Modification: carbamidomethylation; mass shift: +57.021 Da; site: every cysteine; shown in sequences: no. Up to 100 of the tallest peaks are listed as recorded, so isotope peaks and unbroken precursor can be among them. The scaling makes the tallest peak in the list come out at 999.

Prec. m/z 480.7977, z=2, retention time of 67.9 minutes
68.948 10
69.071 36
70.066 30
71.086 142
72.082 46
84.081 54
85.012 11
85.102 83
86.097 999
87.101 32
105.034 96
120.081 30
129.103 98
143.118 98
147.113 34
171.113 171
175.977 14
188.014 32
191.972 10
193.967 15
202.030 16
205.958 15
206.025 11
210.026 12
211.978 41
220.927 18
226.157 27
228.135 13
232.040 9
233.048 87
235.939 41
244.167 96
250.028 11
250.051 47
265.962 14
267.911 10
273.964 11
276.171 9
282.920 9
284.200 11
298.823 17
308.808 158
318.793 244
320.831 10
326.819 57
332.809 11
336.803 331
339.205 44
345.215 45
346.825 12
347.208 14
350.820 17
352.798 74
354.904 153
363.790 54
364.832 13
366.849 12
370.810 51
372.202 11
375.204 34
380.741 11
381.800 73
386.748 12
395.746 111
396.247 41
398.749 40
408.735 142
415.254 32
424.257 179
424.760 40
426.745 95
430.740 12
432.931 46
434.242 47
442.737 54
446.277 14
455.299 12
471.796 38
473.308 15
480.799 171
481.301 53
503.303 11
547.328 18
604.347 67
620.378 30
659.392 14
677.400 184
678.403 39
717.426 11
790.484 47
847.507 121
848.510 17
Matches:
  IGLGFKTPK: 99%
Calculated monoisotopic mass: 959.5804 Da
Error: +0.5 ppm
Matched intensity: 53%
Cleavages seen: 8 of 8
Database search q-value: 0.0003
Residues the ladder does not order: none
Peak labels: imm. P at 70.066 | imm. K-17 at 84.081 | imm. L/I at 86.097 | imm. L/I iso1 at 87.101 | imm. F at 120.081 | y1-18 at 129.103 | a2 at 143.118 | y1 at 147.113 | b2 at 171.113 | y2-18 at 226.157 | GLG internal at 228.135 | y2 at 244.167 | FK internal at 276.171 | b3 at 284.200 | y6(2+) at 339.205 | y3 at 345.215 | GLGF internal at 375.204 | y7(2+) at 395.746 | y7(2+) iso1 at 396.247 | y8-18(2+) at 415.254 | y8(2+) at 424.257 | y8(2+) iso1 at 424.760 | GFKT internal at 434.242 | LGFK internal at 446.277 | y4-18 at 455.299 | parent-18(2+) at 471.796 | y4 at 473.308 | parent(2+) at 480.799 | parent(2+) iso1 at 481.301 | y5 at 620.378 | y6-18 at 659.392 | y6 at 677.400 | y6 iso1 at 678.403 | b7 at 717.426 | y7 at 790.484 | y8 at 847.507 | y8 iso1 at 848.510

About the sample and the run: Species in the dataset: Leishmania tarentolae and Trypanosoma cruzi strain CL Brener. Enzyme used for proteolysis: trypsin. Mass spectrometer used: Q Exactive.